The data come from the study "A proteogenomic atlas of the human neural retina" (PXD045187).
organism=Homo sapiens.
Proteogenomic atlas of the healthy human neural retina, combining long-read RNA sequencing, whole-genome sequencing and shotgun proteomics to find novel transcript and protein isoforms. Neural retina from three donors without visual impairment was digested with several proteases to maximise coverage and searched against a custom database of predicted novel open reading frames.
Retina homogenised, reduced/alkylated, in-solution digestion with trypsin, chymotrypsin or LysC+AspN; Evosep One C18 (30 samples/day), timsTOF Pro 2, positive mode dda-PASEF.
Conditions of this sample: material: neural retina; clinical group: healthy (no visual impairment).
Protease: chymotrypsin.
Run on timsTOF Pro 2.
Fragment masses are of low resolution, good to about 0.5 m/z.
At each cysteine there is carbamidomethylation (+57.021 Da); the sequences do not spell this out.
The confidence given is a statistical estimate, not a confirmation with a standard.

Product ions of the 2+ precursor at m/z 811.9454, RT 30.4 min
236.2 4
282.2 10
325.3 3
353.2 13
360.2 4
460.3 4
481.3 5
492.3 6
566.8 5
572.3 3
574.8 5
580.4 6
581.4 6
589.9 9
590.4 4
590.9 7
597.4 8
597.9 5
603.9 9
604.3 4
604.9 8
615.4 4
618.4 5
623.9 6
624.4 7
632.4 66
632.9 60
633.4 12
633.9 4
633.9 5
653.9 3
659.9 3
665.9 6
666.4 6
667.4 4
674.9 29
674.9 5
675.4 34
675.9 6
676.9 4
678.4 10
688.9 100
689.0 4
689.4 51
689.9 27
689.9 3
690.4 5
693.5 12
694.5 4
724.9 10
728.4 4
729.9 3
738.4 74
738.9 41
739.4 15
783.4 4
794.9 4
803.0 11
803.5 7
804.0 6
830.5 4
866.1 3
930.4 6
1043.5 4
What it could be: {"APLAKVIHDNFGIVE": "99%"}
Theoretical neutral mass: 1621.8828 Da | Intensity explained: 46% | Cleavages seen: 11 of 14 | Observed mass: 1621.876 Da | Termini: one end was not made by the enzyme | Order not shown by the fragments: A1-L3, N10-F11
Peak assignments:
ion	m/z
b13 2+	688.9
b14 2+	738.4
b12 2+	632.4
b7-H2O	675.4
b4	353.2
b7	693.5
p-H2O 2+	803.0
y6	678.4
b3	282.2
b11 2+	603.9
b6	580.4
y8	930.4
b5	481.3
y9	1043.5
b8	830.5
y3	360.2
b7 isotope	694.5
a4	325.3